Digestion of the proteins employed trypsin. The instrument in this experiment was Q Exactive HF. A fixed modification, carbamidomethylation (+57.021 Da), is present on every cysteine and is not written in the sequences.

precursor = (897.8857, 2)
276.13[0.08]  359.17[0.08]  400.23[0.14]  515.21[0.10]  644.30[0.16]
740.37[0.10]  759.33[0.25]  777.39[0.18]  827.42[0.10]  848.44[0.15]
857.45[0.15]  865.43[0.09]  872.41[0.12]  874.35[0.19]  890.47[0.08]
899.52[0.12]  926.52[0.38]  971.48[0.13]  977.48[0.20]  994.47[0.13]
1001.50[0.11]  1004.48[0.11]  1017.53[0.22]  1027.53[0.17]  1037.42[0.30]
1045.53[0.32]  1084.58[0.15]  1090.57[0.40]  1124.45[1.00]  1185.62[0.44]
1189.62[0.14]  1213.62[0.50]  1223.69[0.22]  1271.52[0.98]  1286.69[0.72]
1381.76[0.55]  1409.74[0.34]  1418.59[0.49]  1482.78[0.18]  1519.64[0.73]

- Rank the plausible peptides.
  FQTFFSYDDEDQPR [secure, 99%]

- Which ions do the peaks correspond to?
  b2 276.13, b3-H2O 359.17, y3 400.23, y5 644.30, y6 759.33, y7 874.35, y8 1037.42, y9 1124.45, y10 1271.52, y11 1418.59, y12 1519.64

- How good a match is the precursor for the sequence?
  The mass error is +2.0 ppm, as the calculated m/z is 897.8839.

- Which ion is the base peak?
  m/z 1124.45, ion y9, the last 9 residues (SYDDEDQPR), charge 1+.

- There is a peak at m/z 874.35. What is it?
  The annotation at m/z 874.35 is y7, which stands for the last 7 residues (DDEDQPR), charge 1+.